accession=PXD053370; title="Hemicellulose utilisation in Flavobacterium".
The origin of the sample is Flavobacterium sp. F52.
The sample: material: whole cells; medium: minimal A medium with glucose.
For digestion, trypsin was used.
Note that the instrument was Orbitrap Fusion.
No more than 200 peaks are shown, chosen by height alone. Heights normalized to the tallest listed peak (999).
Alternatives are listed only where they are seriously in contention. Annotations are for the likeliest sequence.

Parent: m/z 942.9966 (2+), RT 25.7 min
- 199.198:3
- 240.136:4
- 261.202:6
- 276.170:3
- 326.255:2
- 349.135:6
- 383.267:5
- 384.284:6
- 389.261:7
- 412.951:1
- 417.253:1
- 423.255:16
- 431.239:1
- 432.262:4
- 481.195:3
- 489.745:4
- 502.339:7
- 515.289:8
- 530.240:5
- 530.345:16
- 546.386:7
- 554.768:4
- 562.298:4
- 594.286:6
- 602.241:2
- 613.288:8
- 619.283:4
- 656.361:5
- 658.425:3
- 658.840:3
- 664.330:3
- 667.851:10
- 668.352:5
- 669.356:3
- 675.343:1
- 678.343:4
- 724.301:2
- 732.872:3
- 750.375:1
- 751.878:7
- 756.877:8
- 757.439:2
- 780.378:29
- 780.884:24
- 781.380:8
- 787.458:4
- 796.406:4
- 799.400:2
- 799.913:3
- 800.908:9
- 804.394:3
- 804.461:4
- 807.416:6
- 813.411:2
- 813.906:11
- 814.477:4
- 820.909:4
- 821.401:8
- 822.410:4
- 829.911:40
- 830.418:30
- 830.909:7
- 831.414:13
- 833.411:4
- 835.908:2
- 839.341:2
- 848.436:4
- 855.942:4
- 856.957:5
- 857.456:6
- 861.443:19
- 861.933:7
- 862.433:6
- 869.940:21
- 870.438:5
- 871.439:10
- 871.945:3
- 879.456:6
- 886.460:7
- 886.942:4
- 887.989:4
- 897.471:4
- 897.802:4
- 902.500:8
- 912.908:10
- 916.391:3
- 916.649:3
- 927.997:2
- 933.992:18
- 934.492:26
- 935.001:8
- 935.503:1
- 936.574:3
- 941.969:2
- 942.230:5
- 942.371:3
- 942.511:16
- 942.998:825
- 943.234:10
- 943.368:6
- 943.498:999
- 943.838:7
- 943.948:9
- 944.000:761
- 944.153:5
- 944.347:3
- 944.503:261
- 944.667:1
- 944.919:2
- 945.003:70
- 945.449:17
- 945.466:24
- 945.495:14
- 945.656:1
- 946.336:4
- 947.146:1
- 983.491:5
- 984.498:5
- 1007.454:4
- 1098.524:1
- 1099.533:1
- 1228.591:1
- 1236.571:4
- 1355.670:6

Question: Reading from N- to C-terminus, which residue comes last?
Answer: K (lysine).

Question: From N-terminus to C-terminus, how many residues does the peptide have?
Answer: 16 residues long.

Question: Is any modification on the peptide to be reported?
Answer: No, there is none to report.

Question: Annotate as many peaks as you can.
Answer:
ion	m/z
y3 +YLK	423.255
y8	983.491
y9 +D	1098.524
y11 +KE	1355.670
y11(2+)	678.343
y12(2+) +F	751.878
y13(2+) +G	780.378
y14(2+) +V	829.911
y15(2+) +I	886.460
b4	383.267
b6 +FK	658.425
b7 +E	787.458
b8 +D	902.500
b14(2+)	813.411
b15(2+) +L	869.940
y5-NH3	664.330
y7-NH3	879.456
y14-H2O(2+)	820.909
y14-NH3(2+)	821.401
b12-NH3(2+)	658.840
b14-H2O(2+)	804.394
b15-NH3(2+)	861.443
parent-H2O(2+)	933.992
parent-NH3(2+)	934.492
parent(2+)	942.998
internal-FK	276.170
internal-VGFK	432.262
y13(2+)+i	780.884
y13(2+)+2i	781.380
y14(2+)+i	830.418
b15(2+)+i	870.438
parent-NH3(2+)+i	935.001
parent-NH3(2+)+2i	935.503
parent(2+)+i	943.498
parent(2+)+2i	944.000
parent(2+)+3i	944.503
y8+i	984.498
y9+i	1099.533

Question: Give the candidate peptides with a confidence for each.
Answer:
1. IIVGFKEDSSKEEYLK	0.99

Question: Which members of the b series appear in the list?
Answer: b4, b6, b7, b8, b14 and b15.

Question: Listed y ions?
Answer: y3, y8, y9, y11, y12, y13, y14 and y15.

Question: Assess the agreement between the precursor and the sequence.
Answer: Theoretical m/z 943.0013; mass error -5.0 ppm.